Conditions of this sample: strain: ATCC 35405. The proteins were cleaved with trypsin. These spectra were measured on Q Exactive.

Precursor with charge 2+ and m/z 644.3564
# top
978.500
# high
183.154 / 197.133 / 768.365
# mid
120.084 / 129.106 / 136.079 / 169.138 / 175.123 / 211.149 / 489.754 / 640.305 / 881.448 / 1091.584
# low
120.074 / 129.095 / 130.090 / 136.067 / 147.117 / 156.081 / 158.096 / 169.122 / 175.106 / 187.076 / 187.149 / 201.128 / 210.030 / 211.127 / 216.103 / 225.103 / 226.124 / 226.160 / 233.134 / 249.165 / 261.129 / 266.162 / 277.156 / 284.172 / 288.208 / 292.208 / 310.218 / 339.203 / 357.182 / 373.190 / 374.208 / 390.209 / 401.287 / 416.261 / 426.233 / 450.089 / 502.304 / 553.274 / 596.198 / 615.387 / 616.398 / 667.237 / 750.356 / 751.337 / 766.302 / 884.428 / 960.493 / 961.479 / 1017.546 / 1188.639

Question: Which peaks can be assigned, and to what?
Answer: 339.203 (int PIQ); 390.209 (y3+); 426.233 (int PIQS); 489.754 (y8++); 553.274 (y4+); 640.305 (y5+); 750.356 (y6-H2O+); 751.337 (y6-NH3+); 768.365 (y6+); 881.448 (y7+); 960.493 (y8-H2O+); 961.479 (y8-NH3+); 978.500 (y8+); 1091.584 (y9+); 1188.639 (y10+)

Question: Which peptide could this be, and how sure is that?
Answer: VPLPIQSYSQR
Match probability: 99%

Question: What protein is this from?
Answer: Transglutaminase-like domain protein (TDE_0089, Q73RJ9), residues 279 to 289.

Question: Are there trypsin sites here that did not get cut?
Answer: No missed cleavages.

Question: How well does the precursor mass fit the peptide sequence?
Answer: Theoretical m/z = 644.3564, thus error = 0.0 ppm.

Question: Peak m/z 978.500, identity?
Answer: Assignment for m/z 978.500: y8+, i.e. the last 8 residues (PIQSYSQR), charge 1+.